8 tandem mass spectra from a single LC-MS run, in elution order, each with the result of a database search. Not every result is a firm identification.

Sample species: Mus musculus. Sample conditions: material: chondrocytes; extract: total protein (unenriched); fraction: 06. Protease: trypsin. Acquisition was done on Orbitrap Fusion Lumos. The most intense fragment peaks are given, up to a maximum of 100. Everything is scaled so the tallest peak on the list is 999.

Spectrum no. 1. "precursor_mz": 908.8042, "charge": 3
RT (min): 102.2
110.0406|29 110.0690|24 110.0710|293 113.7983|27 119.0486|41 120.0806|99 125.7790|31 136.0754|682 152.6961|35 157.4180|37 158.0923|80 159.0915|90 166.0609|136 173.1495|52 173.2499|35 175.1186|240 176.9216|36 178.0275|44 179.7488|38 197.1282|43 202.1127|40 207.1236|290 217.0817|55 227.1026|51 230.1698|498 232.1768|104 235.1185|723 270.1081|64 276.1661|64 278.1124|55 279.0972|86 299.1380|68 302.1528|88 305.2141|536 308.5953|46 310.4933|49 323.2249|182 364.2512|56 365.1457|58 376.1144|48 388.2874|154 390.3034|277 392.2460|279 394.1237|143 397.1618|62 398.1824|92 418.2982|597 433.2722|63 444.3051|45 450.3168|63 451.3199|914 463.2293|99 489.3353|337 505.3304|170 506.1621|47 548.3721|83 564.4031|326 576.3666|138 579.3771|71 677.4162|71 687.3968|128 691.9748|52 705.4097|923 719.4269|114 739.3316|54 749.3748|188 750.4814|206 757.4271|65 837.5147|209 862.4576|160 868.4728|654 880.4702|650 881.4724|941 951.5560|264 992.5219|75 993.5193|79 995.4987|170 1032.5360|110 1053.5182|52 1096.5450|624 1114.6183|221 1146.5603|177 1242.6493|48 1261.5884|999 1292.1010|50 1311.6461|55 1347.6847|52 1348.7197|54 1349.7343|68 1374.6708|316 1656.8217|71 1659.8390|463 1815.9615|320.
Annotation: 110.07 (imm. H), 136.08 (imm. Y), 159.09 (imm. W), 207.12 (internal PH-28), 217.08 (internal SE), 235.12 (internal PH), 278.11 (internal YN), 279.10 (internal YD), 305.21 (whole tag), 365.15 (internal YNS), 390.30 (a1), 394.12 (internal YDD), 398.18 (internal PHY), 418.30 (b1), 451.32 (y1), 463.23 (internal DLPH), 489.34 (b2), 548.37 (a3), 564.40 (y2), 576.37 (b3), 677.42 (a4), 687.40 (b4-18), 705.41 (b4), 750.48 (y3), 837.51 (y4), 868.47 (b5), 951.56 (y5), 1114.62 (y6), 1146.56 (b7), 1261.59 (b8), 1348.72 (y8), 1349.73 (y8 isotope), 1374.67 (b9)
Peptide: (tmtpro)-IASEYYDDLPHYNSWIK(tmtpro) picked at isotope +2
ID confidence: confident
Could also be: none found
Share of listed intensity explained: 57% | Protein: Sphingolipid delta(4)-desaturase DES1 (Degs1, O09005) | Residues: 279-295 | Stretches of unproven order: Y6-D7, P10-H11

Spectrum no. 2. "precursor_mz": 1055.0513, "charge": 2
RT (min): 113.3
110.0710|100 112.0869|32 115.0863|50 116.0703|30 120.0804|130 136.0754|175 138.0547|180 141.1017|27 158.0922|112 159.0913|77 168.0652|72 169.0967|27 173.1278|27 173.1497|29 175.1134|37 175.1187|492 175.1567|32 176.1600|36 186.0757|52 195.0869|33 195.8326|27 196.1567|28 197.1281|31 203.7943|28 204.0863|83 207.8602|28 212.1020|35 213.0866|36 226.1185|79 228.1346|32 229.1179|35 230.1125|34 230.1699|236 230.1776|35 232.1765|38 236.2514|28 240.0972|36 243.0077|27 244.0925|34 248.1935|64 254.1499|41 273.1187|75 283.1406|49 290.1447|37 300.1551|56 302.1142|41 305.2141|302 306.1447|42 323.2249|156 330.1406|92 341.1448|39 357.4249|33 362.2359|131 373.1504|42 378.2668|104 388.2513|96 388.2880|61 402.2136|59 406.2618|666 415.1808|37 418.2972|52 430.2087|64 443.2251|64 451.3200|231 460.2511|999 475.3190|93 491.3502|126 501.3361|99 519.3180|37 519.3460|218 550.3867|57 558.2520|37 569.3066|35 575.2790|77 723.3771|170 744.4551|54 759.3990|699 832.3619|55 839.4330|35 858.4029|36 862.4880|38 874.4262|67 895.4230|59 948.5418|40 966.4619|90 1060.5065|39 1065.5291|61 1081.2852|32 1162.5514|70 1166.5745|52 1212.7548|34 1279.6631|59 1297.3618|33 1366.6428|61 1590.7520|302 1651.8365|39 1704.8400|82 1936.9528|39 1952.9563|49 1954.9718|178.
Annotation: 112.09 (imm. R-17), 120.08 (imm. F), 158.09 (y1-17), 159.09 (imm. W), 175.12 (y1), 226.12 (internal PQ), 229.12 (internal LD), 273.12 (y2-17), 283.14 (internal PQG), 290.14 (y2), 300.16 (internal DAL), 302.11 (internal WD), 305.21 (whole tag), 306.14 (internal GFT), 330.14 (y3-17), 373.15 (internal WDA), 378.27 (a1), 406.26 (b1), 415.18 (internal DALD), 430.21 (internal PQGF), 443.23 (y4-17), 460.25 (y4), 491.35 (a2), 501.34 (b2-18), 519.35 (b2), 558.25 (y5-17), 575.28 (y5), 744.46 (b4), 759.40 (y7), 874.43 (y8), 948.54 (b6), 1060.51 (y9), 1590.75 (y14)
Peptide: (tmtpro)-TLPQGFTWDALDLGDR
ID confidence: confident
Could also be: none found
Share of listed intensity explained: 56% | Protein: Glycylpeptide N-tetradecanoyltransferase 1 (Nmt1, O70310) | Residues: 151-166 | Stretches of unproven order: P3-Q4, G5-F6, A10-L11, L13-G14

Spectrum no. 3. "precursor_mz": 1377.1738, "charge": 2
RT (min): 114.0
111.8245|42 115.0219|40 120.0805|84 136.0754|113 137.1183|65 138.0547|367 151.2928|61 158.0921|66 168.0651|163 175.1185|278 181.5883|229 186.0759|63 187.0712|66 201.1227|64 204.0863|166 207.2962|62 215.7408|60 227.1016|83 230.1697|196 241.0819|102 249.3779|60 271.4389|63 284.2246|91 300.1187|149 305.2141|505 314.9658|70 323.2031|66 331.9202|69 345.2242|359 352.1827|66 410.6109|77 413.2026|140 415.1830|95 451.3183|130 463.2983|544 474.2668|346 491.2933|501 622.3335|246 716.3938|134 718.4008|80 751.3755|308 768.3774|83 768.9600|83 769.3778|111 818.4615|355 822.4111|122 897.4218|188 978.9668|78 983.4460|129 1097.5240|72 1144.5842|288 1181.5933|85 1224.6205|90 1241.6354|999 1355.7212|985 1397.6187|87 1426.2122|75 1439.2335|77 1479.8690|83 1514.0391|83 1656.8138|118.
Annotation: 158.09 (y1-17), 175.12 (y1), 187.07 (internal GE), 305.21 (whole tag), 345.22 (y3), 415.18 (internal LGED), 463.30 (a1), 474.27 (y4), 491.29 (b1), 622.33 (b2), 716.39 (y6), 751.38 (b3), 822.41 (b4), 1144.58 (y10), 1224.62 (y11-17), 1241.64 (y11)
Peptide: (tmtpro)-WMEAC(cam)LGEDLPPTTELEEGLR picked at isotope +3
ID confidence: confident
Could also be: none found
Share of listed intensity explained: 46% | Stretches of unproven order: C5-L10, P12-E15, L16-E17, G19-L20

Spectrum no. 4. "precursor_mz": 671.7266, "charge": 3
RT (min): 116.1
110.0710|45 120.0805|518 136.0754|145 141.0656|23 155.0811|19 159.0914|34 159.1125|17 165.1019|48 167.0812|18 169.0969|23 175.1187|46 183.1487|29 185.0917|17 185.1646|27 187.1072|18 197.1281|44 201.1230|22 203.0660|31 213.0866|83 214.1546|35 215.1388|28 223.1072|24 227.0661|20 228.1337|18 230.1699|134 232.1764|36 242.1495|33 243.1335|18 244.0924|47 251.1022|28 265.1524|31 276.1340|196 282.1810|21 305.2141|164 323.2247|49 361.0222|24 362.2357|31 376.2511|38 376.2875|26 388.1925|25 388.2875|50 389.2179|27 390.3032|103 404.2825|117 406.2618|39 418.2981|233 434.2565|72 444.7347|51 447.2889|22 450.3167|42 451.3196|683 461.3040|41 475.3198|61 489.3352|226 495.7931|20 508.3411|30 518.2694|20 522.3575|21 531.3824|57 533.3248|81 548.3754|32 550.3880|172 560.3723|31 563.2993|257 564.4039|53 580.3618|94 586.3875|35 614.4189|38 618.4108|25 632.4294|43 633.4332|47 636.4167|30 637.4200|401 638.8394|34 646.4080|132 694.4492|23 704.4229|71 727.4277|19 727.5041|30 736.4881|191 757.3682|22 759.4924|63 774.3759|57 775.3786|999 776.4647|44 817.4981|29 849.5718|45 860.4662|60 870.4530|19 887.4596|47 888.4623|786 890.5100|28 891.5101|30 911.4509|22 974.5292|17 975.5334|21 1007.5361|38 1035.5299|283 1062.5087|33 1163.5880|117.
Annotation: 120.08 (imm. F), 159.11 (internal VS-28), 169.10 (internal VS-18), 185.09 (internal PD-28), 187.11 (internal VS), 213.09 (internal PD), 214.15 (internal QL-28), 242.15 (internal QL), 276.13 (internal FQ), 305.21 (whole tag), 389.22 (internal IFQ), 406.26 (a1), 434.26 (b1), 451.32 (y1), 550.39 (y2), 563.30 (b2), 637.42 (y3), 736.49 (y4), 757.37 (b4-18), 775.38 (b4), 849.57 (y5), 860.47 (a5), 870.45 (b5-18), 888.46 (b5), 1007.54 (a6), 1035.53 (b6), 1163.59 (b7)
Peptide: (tmtpro)-EEPDIFQLVSVK(tmtpro) picked at isotope +1
ID confidence: confident
Could also be: none found
Share of listed intensity explained: 61% | Protein: WD repeat-containing protein 75 (Wdr75, Q3U821) | Residues: 121-132 | Stretches of unproven order: P3-D4

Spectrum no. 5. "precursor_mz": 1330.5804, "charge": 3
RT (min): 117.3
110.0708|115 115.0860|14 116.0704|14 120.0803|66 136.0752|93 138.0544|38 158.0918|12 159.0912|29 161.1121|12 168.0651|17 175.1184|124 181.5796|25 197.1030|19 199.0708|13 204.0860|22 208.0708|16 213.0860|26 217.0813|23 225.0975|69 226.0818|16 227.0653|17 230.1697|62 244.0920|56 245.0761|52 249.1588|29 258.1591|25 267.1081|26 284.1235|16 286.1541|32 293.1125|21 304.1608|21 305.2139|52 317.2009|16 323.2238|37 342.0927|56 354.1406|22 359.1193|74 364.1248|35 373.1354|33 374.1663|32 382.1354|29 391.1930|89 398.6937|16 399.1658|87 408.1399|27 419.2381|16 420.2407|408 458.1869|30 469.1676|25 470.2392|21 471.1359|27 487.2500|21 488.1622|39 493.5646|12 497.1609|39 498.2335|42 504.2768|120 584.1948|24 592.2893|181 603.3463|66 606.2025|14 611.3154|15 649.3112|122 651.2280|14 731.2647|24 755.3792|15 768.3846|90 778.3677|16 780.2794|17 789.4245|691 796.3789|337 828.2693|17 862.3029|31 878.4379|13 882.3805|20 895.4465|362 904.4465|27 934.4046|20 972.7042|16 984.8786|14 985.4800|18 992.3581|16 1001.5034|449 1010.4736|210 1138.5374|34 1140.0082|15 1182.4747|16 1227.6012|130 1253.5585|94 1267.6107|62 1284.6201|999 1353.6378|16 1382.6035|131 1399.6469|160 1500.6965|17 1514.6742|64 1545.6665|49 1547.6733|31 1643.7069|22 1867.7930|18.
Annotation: 110.07 (imm. H), 120.08 (imm. F), 136.08 (imm. Y), 158.09 (y1-17), 159.09 (imm. W), 175.12 (y1), 197.10 (internal SH-28), 199.07 (internal SE-18), 213.09 (internal PD), 217.08 (internal SE), 225.10 (internal SH), 227.07 (internal DE-18), 244.09 (internal DQ), 245.08 (internal DE), 267.11 (internal HE), 284.12 (internal GPE), 286.15 (y2-18), 293.11 (internal EY), 304.16 (y2), 305.21 (whole tag), 354.14 (internal SHE), 359.12 (internal DQD), 364.12 (internal HED-18), 373.14 (internal QDE), 374.17 (y3-17), 382.14 (internal HED), 391.19 (y3), 399.17 (internal PDW), 408.14 (internal DEY), 420.24 (b1), 458.19 (internal VDQD), 469.17 (internal SHED), 487.25 (y4-17), 488.16 (internal DQDE), 498.23 (internal PDWV), 504.28 (y4), 592.29 (b3), 603.35 (y5), 611.32 (internal PDWVL), 649.31 (b4), 768.38 (a5), 778.37 (b5-18), 789.42 (y6), 796.38 (b5), 895.45 (b6), 904.45 (y7), 1001.50 (y8), 1010.47 (b7), 1138.54 (b8), 1227.60 (y10), 1253.56 (b9), 1284.62 (y11), 1382.60 (b10), 1545.67 (b11)
Peptide: (tmtpro)-N(deam)GDGFVDQDEYIADMFSHEDNGPEPDWVLSER picked at isotope +1
ID confidence: fairly confident
Could also be: none found
Share of listed intensity explained: 83% | Protein: Reticulocalbin-1 (Rcn1, Q05186) | Residues: 212-243 | Stretches of unproven order: G2-D3, I12-N21, P23-E24

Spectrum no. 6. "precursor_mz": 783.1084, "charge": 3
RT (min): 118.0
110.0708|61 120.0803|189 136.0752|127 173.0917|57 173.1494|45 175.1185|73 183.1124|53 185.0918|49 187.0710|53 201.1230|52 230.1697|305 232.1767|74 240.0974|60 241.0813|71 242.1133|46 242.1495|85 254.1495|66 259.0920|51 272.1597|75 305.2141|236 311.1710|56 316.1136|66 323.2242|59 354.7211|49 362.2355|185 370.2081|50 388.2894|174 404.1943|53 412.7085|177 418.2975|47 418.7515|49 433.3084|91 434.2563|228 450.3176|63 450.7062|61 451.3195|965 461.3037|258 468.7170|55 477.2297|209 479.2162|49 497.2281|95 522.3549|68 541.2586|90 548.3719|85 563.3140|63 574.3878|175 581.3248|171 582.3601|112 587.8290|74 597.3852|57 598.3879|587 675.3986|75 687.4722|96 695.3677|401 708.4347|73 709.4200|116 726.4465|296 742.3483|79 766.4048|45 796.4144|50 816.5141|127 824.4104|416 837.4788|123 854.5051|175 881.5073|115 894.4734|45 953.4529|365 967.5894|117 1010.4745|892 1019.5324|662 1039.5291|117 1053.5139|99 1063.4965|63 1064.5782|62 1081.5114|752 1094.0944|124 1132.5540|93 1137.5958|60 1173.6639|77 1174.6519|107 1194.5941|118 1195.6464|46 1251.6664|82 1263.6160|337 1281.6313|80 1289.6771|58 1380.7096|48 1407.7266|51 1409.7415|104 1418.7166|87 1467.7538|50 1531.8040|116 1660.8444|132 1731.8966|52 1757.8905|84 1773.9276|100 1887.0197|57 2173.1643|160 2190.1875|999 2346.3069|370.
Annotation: none made
Peptide: not identified

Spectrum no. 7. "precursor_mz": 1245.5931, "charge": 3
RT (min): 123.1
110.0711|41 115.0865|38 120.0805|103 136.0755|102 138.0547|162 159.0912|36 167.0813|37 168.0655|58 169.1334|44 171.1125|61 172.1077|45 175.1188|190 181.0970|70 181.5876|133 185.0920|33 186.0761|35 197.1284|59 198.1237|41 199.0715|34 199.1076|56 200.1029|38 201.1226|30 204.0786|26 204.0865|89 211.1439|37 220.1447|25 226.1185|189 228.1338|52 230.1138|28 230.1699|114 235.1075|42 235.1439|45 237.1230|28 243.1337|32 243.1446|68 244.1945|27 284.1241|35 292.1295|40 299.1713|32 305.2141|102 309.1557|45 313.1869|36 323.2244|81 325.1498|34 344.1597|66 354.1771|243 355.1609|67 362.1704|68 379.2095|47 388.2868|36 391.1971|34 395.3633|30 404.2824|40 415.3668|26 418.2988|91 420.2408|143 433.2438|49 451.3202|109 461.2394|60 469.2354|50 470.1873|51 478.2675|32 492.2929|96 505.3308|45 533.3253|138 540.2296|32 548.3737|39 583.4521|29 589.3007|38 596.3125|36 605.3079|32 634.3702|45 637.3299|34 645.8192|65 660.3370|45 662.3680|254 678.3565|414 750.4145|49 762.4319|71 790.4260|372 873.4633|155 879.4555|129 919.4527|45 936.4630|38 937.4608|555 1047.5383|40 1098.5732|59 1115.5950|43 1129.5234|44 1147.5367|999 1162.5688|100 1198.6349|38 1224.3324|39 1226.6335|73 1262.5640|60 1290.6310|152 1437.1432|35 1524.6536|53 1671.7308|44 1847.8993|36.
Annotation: 120.08 (imm. F), 136.08 (imm. Y), 171.11 (internal LG), 172.11 (internal QA-28), 175.12 (y1), 181.10 (internal PT-18), 198.12 (internal PQ-28), 199.11 (internal PT), 200.10 (internal QA), 226.12 (internal PQ), 228.13 (internal VQ), 243.13 (internal IE), 299.17 (internal VQA), 305.21 (whole tag), 313.19 (internal QAL), 344.16 (internal PTY-18), 354.18 (internal PQQ), 355.16 (internal PQE), 362.17 (internal PTY), 379.21 (y3), 391.20 (internal YVQ), 420.24 (b1), 461.24 (internal PTYV), 470.19 (internal DPQE), 492.29 (y4), 505.33 (a2), 533.33 (b2), 589.30 (internal PTYVQ), 634.37 (a3), 660.34 (internal PTYVQA), 662.37 (b3), 678.36 (y6), 762.43 (a4), 790.43 (b4), 873.46 (b5-64), 919.45 (b5-18), 937.46 (b5), 1098.57 (b7-64), 1129.52 (y10-18), 1147.54 (y10), 1162.57 (b7), 1226.63 (b8-64), 1262.56 (y11), 1290.63 (b8), 1524.65 (y13), 1671.73 (y14)
Peptide: (tmtpro)-DIEQM(ox)PQQPTYVQALFDFDPQEDGELGFR picked at isotope +1
ID confidence: confident
Could also be: none found
Share of listed intensity explained: 68% | Protein: Growth factor receptor-bound protein 2 (Grb2, Q60631) | Residues: 150-178 | Stretches of unproven order: P6-Q7, P9-L15, D17-F18, P20-D23, G24-E25, G27-F28

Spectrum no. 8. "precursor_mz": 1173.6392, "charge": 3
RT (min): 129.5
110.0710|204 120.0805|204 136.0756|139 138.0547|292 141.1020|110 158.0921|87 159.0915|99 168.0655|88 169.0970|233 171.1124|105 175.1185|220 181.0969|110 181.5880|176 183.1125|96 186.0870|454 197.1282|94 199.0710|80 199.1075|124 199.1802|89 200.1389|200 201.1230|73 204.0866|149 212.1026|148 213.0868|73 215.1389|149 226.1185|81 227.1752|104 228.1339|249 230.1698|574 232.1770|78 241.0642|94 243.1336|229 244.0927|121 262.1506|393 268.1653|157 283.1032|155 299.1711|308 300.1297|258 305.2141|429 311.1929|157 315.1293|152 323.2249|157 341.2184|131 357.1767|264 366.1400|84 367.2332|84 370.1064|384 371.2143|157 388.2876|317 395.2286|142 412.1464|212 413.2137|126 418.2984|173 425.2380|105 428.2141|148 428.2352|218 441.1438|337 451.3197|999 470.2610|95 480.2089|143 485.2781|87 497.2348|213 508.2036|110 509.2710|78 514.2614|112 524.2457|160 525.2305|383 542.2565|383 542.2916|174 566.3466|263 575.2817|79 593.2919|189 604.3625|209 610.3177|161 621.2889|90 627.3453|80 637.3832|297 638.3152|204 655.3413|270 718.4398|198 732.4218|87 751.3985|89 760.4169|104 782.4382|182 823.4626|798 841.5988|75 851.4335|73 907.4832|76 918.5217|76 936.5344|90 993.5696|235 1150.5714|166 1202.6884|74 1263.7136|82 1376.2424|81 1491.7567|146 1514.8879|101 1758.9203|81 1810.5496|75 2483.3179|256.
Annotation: 120.08 (imm. F), 159.09 (imm. W), 215.14 (a2), 243.13 (b2), 268.17 (internal PAV), 299.17 (internal ANL), 300.13 (internal NAN), 305.21 (whole tag), 315.13 (internal ENA), 341.22 (internal NLI), 357.18 (b3), 413.21 (internal NANL), 428.21 (b4), 451.32 (y1), 470.26 (internal QDLL), 514.26 (a5), 524.25 (b5-18), 525.23 (b5-17), 542.26 (b5), 566.35 (y2), 627.35 (a6), 637.38 (y3), 638.32 (b6-17), 655.34 (b6), 751.40 (b7-17), 760.42 (internal PDDK(tmtpro)), 823.46 (y4), 907.48 (internal PDDK(tmtpro)F), 993.57 (y6), 1376.24 (y19^2+)
Peptide: IENANLIPAVPDDK(tmtpro)FQDLLDAVWADK(tmtpro)
ID confidence: fairly confident
Could also be: none found
Share of listed intensity explained: 40% | Protein: Thrombospondin-1 (Thbs1, P35441) | Residues: 61-86 | Stretches of unproven order: I1-E2, P8-D20, A21-V22